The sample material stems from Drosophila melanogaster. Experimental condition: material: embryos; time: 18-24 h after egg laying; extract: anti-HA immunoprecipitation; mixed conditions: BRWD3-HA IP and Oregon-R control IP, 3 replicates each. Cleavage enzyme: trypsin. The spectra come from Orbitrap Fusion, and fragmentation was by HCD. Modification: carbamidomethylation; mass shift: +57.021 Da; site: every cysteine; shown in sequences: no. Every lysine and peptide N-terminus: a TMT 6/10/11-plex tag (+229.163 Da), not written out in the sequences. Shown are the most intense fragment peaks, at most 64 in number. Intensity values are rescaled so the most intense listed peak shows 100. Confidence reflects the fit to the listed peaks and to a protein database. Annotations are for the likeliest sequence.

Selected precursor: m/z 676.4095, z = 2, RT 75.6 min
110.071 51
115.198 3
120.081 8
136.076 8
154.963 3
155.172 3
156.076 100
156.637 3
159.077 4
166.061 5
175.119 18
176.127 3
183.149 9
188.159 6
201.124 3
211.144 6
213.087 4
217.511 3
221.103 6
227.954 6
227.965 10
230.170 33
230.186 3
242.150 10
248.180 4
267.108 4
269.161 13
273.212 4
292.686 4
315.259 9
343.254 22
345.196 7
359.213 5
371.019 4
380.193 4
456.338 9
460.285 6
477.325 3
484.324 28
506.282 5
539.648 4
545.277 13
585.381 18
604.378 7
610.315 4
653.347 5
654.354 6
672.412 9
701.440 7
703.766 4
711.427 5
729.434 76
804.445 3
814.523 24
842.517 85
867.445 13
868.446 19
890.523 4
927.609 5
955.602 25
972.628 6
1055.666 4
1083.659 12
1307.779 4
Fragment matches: y1 +H (156.08), y2 +I (269.16), b1 +L (343.25), b2 +L (456.34), b3 +E (585.38), b4 +S (672.41), b5 +G (729.43), b6 +I (842.52), b7 +I (955.60), b8 +Q (1083.66), y3-NH3 (380.19), b5-H2O (711.43), a1 (315.26), a5 (701.44), a6 (814.52), a7 (927.61), a8 (1055.67), internal-IQ (242.15), imm H (110.07), whole tag (230.17)
Candidate: LLESGIIQIH, high
Mods: only the fixed ones
Chemical formula: C59[13C]4H107N14[15N]O17
Calculated monoisotopic mass: 1350.8074 Da
Precursor mass error: -2.2 ppm
Backbone bonds with an ion: 9 of 9
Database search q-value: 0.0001